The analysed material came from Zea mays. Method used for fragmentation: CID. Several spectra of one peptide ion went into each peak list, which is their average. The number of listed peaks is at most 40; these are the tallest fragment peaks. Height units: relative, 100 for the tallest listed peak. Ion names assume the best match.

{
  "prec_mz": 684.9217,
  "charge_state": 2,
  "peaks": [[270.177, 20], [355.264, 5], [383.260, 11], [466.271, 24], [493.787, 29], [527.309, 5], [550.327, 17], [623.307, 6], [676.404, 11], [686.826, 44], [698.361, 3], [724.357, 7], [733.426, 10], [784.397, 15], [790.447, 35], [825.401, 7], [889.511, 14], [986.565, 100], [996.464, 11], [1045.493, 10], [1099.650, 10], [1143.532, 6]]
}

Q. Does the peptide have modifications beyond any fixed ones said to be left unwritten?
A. The answer is no.

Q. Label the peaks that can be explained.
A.
- b3, 270.177
- a4, 355.264
- b4, 383.260
- y4, 466.271
- y10^2+, 493.787
- y11^2+, 550.327
- y6, 676.404
- y7, 733.426
- y8, 790.447
- y9, 889.511
- y10, 986.565
- y11, 1099.650

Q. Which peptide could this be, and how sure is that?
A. VAVLPVGGPIPPPR [confident, 99%]

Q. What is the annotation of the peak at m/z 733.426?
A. Assignment for m/z 733.426: y7, i.e. the last 7 residues (GPIPPPR), charge 1+.

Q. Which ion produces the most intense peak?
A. m/z 986.565: y10, the last 10 residues (PVGGPIPPPR), charge 1+.

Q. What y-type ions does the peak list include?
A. y4, y6, y7, y8, y9, y10 and y11.

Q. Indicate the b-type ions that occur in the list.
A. b3 and b4.